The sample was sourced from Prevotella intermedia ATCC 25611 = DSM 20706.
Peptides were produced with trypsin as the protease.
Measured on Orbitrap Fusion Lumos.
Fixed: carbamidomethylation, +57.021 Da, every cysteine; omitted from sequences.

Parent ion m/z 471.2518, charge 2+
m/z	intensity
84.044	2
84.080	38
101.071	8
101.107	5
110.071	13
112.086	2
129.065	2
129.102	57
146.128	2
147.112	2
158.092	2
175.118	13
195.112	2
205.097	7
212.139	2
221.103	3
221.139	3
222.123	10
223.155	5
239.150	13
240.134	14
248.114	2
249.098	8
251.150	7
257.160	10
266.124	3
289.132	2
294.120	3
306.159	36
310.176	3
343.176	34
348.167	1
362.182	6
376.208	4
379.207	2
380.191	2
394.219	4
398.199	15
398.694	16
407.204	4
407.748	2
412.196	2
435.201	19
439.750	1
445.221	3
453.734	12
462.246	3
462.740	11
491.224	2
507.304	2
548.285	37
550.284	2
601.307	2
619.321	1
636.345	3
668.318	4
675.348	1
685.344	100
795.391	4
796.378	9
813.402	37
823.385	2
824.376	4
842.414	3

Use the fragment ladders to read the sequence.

The precursor ion at m/z 471.2518 carries charge 2+, so its neutral mass is 940.489 Da.

y series, read from the C-terminus, starting from water plus a proton (19.018):
y1 175.118: +156.100 = R
y2 306.159: +131.041 = M
y3 435.201: +129.042 = E
y4 548.285: +113.084 = L/I
y5 685.344: +137.059 = H
y6 813.402: +128.058 = Q
Mass difference, last y ion to MH+: 128.09 = K

Reading the b ions from the N-terminus, with a proton (1.007) as the start:
b2 257.160: +256.153 = perhaps K + Q (order unknown)
b3 394.219: +137.059 = H
b4 507.304: +113.085 = L/I
b5 636.345: +129.041 = E
MH+ - H2O - last b ion: 287.14 = perhaps M + R, or T + W (order unknown)

matched_peptide = KQHIEMR; calculated_mass = 940.491 Da. Caveat: nothing in these steps tells L from I.

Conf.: almost certain
Fragment annotation: 84.044 (immonium E-18), 84.080 (immonium K-17), 101.071 (immonium Q), 101.107 (a1), 110.071 (immonium H), 112.086 (immonium R-17), 158.092 (y1-17), 175.118 (y1), 223.155 (int. HI-28), 239.150 (b2-18), 240.134 (b2-17), 251.150 (int. HI), 257.160 (b2), 266.124 (int. QH), 289.132 (y2-17), 306.159 (y2), 343.176 (y5^2), 362.182 (int. HIE-18), 376.208 (b3-18), 379.207 (int. QHI), 380.191 (int. HIE), 394.219 (b3), 398.199 (y6-18^2), 398.694 (y6-17^2), 407.204 (y6^2), 435.201 (y3), 462.246 (precursor-18^2), 462.740 (precursor-17^2), 507.304 (b4), 548.285 (y4), 619.321 (b5-17), 636.345 (b5), 668.318 (y5-17), 685.344 (y5), 795.391 (y6-18), 796.378 (y6-17), 813.402 (y6)